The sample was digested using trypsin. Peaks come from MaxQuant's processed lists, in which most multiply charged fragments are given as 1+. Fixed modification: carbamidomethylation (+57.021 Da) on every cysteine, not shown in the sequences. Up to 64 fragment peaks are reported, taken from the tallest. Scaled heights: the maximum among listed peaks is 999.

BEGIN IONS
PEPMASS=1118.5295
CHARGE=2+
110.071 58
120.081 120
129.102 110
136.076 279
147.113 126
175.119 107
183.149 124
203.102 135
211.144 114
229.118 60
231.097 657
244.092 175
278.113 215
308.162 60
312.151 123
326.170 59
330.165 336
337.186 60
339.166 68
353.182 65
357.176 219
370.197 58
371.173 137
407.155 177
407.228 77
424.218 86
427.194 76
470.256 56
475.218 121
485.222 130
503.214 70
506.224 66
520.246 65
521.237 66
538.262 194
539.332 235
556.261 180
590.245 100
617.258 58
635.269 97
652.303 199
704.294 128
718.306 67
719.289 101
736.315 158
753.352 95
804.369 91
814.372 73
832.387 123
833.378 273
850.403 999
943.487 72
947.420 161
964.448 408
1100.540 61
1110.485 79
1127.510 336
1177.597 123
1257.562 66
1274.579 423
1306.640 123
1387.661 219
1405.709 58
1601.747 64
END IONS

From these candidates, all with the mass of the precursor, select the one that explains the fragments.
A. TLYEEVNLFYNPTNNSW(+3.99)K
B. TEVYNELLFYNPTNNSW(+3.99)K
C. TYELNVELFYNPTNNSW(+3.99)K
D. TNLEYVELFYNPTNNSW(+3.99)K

B - TEVYNELLFYNPTNNSW(+3.99)K. b and y ions matched: 11 for A, 14 for B, 11 for C and 11 for D.

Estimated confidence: very likely
Interpreted peaks:
immonium F 120.081
y1-18 129.102
immonium Y 136.076
y1 147.113
a2 203.102
internal EV 229.118
b2 231.097
internal NE 244.092
internal YN 278.113
b3-18 312.151
b3 330.165
y2 337.186
internal NEL-18 339.166
internal NEL 357.176
internal YNE 407.155
y3 424.218
internal NPTN 427.194
b4-18 475.218
internal EVYN 506.224
y4-18 520.246
y4-17 521.237
y4 538.262
b5-17 590.245
y5 652.303
internal PTNNSW(+3.99) 704.294
b6-18 718.306
b6-17 719.289
b6 736.315
y6 753.352
y7-17 833.378
y7 850.403
y8-17 947.420
y8 964.448
y9-17 1110.485
y9 1127.510
y10-17 1257.562
y10 1274.579
y11 1387.661